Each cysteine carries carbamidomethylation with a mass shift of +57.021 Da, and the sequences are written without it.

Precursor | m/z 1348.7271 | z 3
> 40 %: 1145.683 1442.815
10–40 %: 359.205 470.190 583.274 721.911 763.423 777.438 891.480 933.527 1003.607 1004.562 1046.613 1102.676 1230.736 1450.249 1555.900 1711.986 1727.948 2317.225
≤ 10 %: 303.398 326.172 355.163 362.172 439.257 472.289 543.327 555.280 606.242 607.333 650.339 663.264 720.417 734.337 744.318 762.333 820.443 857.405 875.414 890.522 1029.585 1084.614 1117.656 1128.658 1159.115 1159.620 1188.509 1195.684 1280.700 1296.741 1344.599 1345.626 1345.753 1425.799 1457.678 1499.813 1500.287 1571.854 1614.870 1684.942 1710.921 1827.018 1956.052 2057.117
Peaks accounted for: 359.205 = y3 +PSR | 472.289 = y4 +I | 543.327 = y5 +A | 777.438 = y7 +PH | 891.480 = y8 +N | 1004.562 = y9 +I | 1117.656 = y10 +I | 1230.736 = y11 +L | 1345.753 = y12 +D | 1442.815 = y13 +P | 721.911 = y13++ | 1555.900 = y14 +I | 1711.986 = y16 +GV | 1827.018 = y17 +D | 1956.052 = y18 +E | 2057.117 = y19 +T | 2317.225 = y21 +PY | 1159.115 = y21++ | 1450.249 = y26++ | 650.339 = b6 | 763.423 = b7 +I | 820.443 = b8 +G | 933.527 = b9 +L | 1046.613 = b10 +I | 1145.683 = b11 +V | 1614.870 = b15 | 1727.948 = b16 +L | 1425.799 = y13-NH3 | 1029.585 = b10-NH3 | 1128.658 = b11-NH3 | 1710.921 = b16-NH3 | 326.172 = internal DLP | 355.163 = internal PQE | 362.172 = internal PYT | 439.257 = internal IPDL | 470.190 = internal PQED | 583.274 = internal PQEDL | 606.242 = internal PYTED | 663.264 = internal PYTEDG | 1159.620 = y21++ isotope
Proposed peptide: HGQK[+43.0058]GVIGLIVPQEDLPYTEDGVIPDLIINPHAIPSR (prob. 90%)
Modifications: carbamylation on K4 | Backbone bonds with an ion: 23 of 36 | Observed mass: 4043.159 Da | Residues the ladder does not order: H1-V6, P12-D15, P17-Y18, G22-V23, P31-H32, P35-R37

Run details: The specimen is from Methanococcus maripaludis. Cell pellets lysed in urea/thiourea, reduced with DTT, alkylated with iodoacetamide, trypsin digested, ZipTip C18 desalted; nanoLC on Acclaim PepMap C18 with label-free DDA on a Q Exactive HF via NanoMate. Conditions of this sample: strain: JJ (DSM 2067); genome: CP026606; material: cells; medium: McSe medium. Proteolysis: trypsin. Method used for fragmentation: HCD.